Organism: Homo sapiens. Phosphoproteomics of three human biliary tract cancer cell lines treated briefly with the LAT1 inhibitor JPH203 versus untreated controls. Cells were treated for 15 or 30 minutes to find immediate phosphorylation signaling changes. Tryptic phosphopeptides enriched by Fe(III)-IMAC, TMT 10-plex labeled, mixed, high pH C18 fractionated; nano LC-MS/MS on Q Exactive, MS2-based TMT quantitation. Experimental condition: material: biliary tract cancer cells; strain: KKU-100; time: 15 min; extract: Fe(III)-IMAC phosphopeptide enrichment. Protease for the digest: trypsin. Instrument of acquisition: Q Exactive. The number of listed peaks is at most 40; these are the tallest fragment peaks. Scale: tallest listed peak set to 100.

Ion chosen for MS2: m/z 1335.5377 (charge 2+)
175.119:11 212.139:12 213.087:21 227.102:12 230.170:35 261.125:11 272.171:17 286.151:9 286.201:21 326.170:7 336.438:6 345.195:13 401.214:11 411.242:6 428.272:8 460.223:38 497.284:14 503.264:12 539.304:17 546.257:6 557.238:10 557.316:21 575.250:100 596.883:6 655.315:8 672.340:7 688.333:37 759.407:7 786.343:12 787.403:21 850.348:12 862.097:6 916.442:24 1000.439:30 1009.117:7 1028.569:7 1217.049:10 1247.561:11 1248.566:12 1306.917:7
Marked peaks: 175.119 -> y1 +R, 272.171 -> y2 +P, 428.272 -> y3 +R, 557.316 -> y4 +E, 672.340 -> y5 +D, 345.195 -> b1 +(+229.16)-D, 460.223 -> b2 +D, 575.250 -> b3 +D, 688.333 -> b4 +L, 787.403 -> b5 +V, 916.442 -> b6 +E, 411.242 -> y3-NH3, 539.304 -> y4-H2O, 655.315 -> y5-NH3, 557.238 -> b3-H2O, 1247.561 -> b9-H3PO4, 759.407 -> a5, 286.151 -> int. ER, 230.170 -> cleaved tag, 1248.566 -> b9-H3PO4 isotope
Best candidate: (+229.16)-DDDLVEFS(+79.97)DLES(+79.97)EDDERPR
Probability correct: 99%
Elemental formula: C101[13C]4H163N26[15N]O50P2; Explained intensity: 64%; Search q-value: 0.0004; Protein: Chromodomain-helicase-DNA-binding protein 8 (CHD8, Q9HCK8); Protein's organism: Homo sapiens